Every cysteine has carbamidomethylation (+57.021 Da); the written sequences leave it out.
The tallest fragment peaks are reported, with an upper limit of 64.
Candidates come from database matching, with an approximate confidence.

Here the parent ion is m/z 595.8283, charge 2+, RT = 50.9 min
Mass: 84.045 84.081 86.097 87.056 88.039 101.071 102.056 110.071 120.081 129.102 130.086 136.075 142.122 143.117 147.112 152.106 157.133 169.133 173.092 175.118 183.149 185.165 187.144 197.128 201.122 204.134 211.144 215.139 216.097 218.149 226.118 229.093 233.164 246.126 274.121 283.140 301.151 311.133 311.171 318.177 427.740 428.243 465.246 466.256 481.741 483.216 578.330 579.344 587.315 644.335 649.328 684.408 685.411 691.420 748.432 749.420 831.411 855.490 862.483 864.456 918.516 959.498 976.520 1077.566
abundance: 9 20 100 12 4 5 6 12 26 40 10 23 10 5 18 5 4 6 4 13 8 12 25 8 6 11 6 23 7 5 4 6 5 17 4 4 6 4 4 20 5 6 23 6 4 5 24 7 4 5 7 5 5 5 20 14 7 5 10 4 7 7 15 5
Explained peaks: 147.11: y1+; 204.13: y2+; 318.18: y3+; 465.25: y4+; 578.33: y5+; 691.42: y6+; 748.43: y7+; 862.48: y8+; 976.52: y9+; 1077.57: y10+; 215.14: b2+; 129.10: y1-H2O+; 130.09: y1-NH3+; 301.15: y3-NH3+; 959.50: y9-NH3+; 197.13: b2-H2O+; 311.17: b3-H2O+; 483.22: b5-NH3+; 187.14: a2+; 587.32: precursor-NH3++; 216.10: internal-TN; 229.09: internal-NN; 84.08: imm. K-NH3; 86.10: imm. L/I; 87.06: imm. N; 120.08: imm. F
Best hit: LTNNGLLFNGK
Certainty: 99%
Formula: C53H87N15O16 | Explained intensity: 63% | Observed mass: 1189.642 Da | Residues the ladder does not order: none

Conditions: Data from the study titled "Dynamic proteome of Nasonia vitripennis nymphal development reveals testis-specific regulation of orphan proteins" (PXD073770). Sample source (organism): Nasonia vitripennis. Digestion was done with trypsin. Acquisition was done on Q Exactive HF.